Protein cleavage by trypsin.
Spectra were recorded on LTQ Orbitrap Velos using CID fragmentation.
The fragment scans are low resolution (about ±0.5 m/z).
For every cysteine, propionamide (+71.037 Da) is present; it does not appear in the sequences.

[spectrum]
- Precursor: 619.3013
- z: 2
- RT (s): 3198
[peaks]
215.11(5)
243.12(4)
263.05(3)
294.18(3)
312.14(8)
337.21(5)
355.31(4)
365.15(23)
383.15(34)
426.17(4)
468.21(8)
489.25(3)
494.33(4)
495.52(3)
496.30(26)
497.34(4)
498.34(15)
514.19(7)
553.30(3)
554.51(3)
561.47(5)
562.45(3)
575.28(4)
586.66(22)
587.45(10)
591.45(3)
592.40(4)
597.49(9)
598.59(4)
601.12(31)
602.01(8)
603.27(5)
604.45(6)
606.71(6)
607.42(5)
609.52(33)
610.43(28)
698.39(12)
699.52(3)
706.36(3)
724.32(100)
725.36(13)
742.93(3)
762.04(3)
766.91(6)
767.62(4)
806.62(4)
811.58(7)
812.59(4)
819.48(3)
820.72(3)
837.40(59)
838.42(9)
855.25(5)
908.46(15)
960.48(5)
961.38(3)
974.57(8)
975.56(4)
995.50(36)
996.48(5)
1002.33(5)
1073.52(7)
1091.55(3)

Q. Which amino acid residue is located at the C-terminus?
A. Lysine, symbol K.

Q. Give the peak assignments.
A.
y3: 365.15
y4: 494.33
y6: 724.32
y7: 837.40
y8: 908.46
y9: 995.50
y9(2+): 498.34
b2: 243.12
y6-H2O: 706.36
y7-H2O: 819.48
b3-H2O: 312.14
b4-H2O: 383.15
b5-H2O: 496.30
b10-H2O: 1073.52
a2: 215.11
b5-H2O+i: 497.34
y6+i: 725.36
y7+i: 838.42
y9+i: 996.48

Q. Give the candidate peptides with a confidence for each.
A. ELSALDDEFAK
Match probability: 0.99

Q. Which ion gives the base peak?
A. m/z 724.32 is due to y6, that is, the last 6 residues (DDEFAK), charge 1+.

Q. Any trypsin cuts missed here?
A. Count: 0.

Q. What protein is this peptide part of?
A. Trigger factor (tig, Q180E9), residues 246 to 256.